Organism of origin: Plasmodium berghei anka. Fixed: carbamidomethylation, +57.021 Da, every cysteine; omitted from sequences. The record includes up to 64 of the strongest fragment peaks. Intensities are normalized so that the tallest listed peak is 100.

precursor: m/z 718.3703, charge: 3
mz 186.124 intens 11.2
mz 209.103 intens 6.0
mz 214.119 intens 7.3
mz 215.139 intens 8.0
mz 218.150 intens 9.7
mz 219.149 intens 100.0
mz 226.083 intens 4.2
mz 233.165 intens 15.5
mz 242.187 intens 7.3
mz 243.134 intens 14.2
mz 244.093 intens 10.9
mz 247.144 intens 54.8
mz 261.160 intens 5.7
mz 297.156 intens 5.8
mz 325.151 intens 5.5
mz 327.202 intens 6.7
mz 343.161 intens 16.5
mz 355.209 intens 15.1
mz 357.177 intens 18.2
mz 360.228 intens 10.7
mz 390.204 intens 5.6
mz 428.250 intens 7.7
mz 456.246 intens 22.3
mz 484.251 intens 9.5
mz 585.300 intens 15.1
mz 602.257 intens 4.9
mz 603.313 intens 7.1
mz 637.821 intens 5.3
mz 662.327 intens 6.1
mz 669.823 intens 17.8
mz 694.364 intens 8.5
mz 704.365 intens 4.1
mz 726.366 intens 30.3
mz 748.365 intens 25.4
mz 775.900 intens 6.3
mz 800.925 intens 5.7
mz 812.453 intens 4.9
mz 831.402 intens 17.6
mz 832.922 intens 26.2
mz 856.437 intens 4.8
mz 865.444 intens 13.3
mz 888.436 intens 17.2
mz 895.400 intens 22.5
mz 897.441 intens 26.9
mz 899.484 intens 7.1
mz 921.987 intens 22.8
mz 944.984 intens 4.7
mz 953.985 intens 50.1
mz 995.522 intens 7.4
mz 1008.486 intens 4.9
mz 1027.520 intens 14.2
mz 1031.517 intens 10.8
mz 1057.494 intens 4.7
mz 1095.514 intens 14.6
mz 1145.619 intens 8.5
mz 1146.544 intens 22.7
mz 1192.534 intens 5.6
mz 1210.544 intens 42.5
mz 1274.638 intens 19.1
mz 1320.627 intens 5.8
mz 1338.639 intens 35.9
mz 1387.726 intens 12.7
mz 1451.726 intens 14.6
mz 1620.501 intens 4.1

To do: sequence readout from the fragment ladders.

The neutral mass of the precursor (m/z 718.3703, 3+) is 2152.089 Da.

y series, reading in from the C-terminus, initial value water plus a proton (19.018):
y2 218.150: +199.132 = a gap (could be A + K, in either order)
y3 355.209: +137.059 = H
y4 484.251: +129.042 = E
y5 585.300: +101.049 = T
y6 748.365: +163.065 = Y
y7 895.400: +147.035 = M(+15.99)
y8 1008.486: +113.086 = L/I
y9 1095.514: +87.028 = S
y10 1210.544: +115.030 = D
y11 1338.639: +128.095 = K
y12 1451.726: +113.087 = L/I
Spacing between the final y ion and MH+: 701.37 = an unresolved gap

b series, read from the N-terminus, beginning at a proton (1.007):
b2 247.144: +246.137 = a gap (could be F + V, in either order)
b3 360.228: +113.084 = L/I
b5 603.313: +243.085 = a gap (could be D + Q, or E + N, or G + W, in either order)
b? 1145.619: +542.306 = an unresolved gap

Given the precursor mass, the b ion at 603.313 and the y ion at 1451.726 break bonds that are 99.06 apart: V

Reading, N- to C-terminus: [246.137 Da]L[243.085 Da]VLKDSLM[Oxidation]YTEH[199.132 Da] (unresolved stretches are given as masses). Read L as L or I.

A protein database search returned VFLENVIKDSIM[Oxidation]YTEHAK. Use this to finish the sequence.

VF accounts for the 246.137 gap (calc. 246.137).
EN accounts for the 243.085 gap (calc. 243.086).
AK accounts for the 199.132 gap (calc. 199.132).
The peptide's calculated mass is 2152.087 Da.

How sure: 0.99
Assigned peaks: 186.124: int(NV-CO) | 209.103: int(HA) | 214.119: int(NV) | 215.139: int(LE-CO) | 218.150: y(2) | 219.149: a(2) | 226.083: int(EN-H2O) | 233.165: int(FL-CO) | 242.187: int(IK) | 243.134: int(LE) | 244.093: int(EN) | 247.144: b(2) | 261.160: int(FL) | 325.151: int(ENV-H2O) | 327.202: int(NVI) | 343.161: int(ENV) | 355.209: y(3) | 357.177: int(LEN) | 360.228: b(3) | 390.204: int(FLE) | 456.246: int(LENV) | 484.251: y(4) | 585.300: y(5) | 603.313: b(5) | 637.821: y(11)-CH4SO++ | 669.823: y(11)++ | 694.364: b(12)-H2O++ | 726.366: y(12)++ | 748.365: y(6) | 775.900: y(13)++ | 800.925: y(14)-CH4SO++ | 831.402: y(7)-CH4SO | 832.922: y(14)++ | 865.444: y(15)-CH4SO++ | 888.436: y(15)-H2O++ | 895.400: y(7) | 897.441: y(15)++ | 921.987: y(16)-CH4SO++ | 944.984: y(16)-H2O++ | 953.985: y(16)++ | 995.522: y(17)-CH4SO++ | 1008.486: y(8) | 1027.520: y(17)++ | 1031.517: y(9)-CH4SO | 1095.514: y(9) | 1145.619: b(10) | 1146.544: y(10)-CH4SO | 1192.534: y(10)-H2O | 1210.544: y(10) | 1274.638: y(11)-CH4SO | 1320.627: y(11)-H2O | 1338.639: y(11) | 1387.726: b(12)-H2O | 1451.726: y(12)